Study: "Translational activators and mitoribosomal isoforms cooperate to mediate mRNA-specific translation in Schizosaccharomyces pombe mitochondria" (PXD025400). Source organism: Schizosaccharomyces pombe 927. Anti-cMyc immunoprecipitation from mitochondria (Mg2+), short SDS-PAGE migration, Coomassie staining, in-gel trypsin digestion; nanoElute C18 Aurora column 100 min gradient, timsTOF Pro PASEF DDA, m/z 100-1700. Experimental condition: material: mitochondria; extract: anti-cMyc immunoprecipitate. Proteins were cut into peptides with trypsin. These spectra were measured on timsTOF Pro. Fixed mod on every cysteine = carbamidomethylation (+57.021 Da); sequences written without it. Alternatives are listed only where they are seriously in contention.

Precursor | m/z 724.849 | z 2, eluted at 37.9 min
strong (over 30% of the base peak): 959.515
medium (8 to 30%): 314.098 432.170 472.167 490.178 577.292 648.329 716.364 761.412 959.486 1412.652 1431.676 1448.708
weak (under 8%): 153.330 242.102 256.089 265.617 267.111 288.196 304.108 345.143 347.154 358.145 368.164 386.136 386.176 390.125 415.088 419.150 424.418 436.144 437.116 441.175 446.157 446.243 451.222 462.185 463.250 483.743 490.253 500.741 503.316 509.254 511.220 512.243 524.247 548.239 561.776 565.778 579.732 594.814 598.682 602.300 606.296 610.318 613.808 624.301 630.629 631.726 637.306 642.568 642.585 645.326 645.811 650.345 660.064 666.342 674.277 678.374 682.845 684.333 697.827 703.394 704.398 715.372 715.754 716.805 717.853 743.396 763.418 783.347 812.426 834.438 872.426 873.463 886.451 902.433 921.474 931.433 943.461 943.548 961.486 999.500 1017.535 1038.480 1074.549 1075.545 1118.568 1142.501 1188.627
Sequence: ASDTDPTLANASSAK
Reliability: 99%
Modified residues: none
Formula: C58H97N17O26
Matched intensity: 36%
Bond coverage: 7 of 14
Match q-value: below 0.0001
Peak labels: 463.25 is y5 | 577.29 is y6 | 648.33 is y7 | 761.41 is y8 | 959.52 is y10 | 1074.55 is y11 | 645.81 is y13 2+ | 490.18 is b5 | 256.09 is b3-H2O | 472.17 is b5-H2O | 783.35 is b8-H2O | 462.19 is a5 | 1075.55 is y11 iso1